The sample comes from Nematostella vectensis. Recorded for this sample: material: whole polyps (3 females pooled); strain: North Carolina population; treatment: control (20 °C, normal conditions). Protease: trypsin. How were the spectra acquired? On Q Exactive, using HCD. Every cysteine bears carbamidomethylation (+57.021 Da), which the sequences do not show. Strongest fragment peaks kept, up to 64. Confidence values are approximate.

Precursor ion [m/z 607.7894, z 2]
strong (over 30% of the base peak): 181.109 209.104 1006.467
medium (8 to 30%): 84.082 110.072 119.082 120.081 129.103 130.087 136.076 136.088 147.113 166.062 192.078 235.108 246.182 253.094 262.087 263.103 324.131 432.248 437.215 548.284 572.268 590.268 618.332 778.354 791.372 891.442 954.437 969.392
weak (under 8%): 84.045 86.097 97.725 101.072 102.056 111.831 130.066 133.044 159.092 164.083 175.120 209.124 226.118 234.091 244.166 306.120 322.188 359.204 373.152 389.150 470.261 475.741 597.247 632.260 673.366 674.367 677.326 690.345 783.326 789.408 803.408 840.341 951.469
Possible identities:
1) AHDLCWGEVK - 0.99
Mods: only the fixed ones; Bonds covered: 9 of 9; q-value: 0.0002; Source protein: Phospholipase A2-like central domain-containing protein (NEMVEDRAFT_v1g39271, A7RYD7); Residues: 42-51; Observed mass: 1213.564 Da; Order taken from the database: none
Peak annotations: y1 = 147.113, y2 = 246.182, y4 = 432.248, y5 = 618.332, y6 = 778.354, y7 = 891.442, y8 = 1006.467, y9++ = 572.268, b2 = 209.104, b3 = 324.131, b4 = 437.215, b5 = 597.247, b6 = 783.326, b7 = 840.341, b8 = 969.392, y1-H2O = 129.103, y1-NH3 = 130.087, b3-H2O = 306.120, a2 = 181.109, int. HD = 253.094, int. WGE = 373.152, int. DLC = 389.150, immonium E-H2O = 84.045, immonium K-NH3 = 84.082, immonium L/I = 86.097, immonium E = 102.056, immonium H = 110.072, immonium C(cam) = 133.044, immonium W = 159.092